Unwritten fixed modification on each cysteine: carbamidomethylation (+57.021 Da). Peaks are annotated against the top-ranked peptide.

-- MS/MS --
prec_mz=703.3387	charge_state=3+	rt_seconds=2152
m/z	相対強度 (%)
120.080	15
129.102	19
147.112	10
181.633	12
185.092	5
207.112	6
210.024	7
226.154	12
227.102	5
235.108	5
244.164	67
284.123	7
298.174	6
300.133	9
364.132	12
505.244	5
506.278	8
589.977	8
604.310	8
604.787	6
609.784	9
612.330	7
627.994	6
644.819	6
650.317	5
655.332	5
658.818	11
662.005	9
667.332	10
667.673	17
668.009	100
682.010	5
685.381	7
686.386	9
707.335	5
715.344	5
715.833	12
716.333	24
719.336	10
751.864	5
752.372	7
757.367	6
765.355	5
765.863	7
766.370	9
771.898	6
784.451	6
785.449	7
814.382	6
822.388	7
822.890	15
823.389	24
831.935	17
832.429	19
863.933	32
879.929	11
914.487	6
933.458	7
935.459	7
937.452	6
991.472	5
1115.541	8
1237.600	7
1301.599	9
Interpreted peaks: 147.112: y1+; 244.164: y2+; 505.244: y4+; 604.310: y5+; 719.336: y6+; 1115.541: y10+; 1301.599: y12+; 715.344: y13++; 771.898: y14++; 863.933: y16++; 937.452: y17++; 235.108: b2+; 129.102: y1-H2O+; 226.154: y2-H2O+; 1237.600: y12-CH4SO+; 831.935: y16-CH4SO++; 364.132: b3-H2O+; 207.112: a2+; 284.123: int(EGP); 298.174: int(PSL); 612.330: int(PSLKGE); 120.080: immonium F; 832.429: y16-CH4SO++ isotope
Potential peptides: {"FSM[+15.9949]PSLKGEGPELDVNM[+15.9949]PK": "firm"}
Modifications: oxidation on M3 and oxidation on M17
Theoretical neutral mass: 2106.9966 Da
Precursor mass error: -1.1 ppm
Share of listed intensity explained: 40%
Bonds covered: 11 of 18
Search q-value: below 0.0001
Organism: Mus musculus
Neutral mass: 2106.994 Da

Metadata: The sample was prepared from Mus musculus. The peptides result from digestion with trypsin. Acquisition: HCD on Orbitrap Eclipse.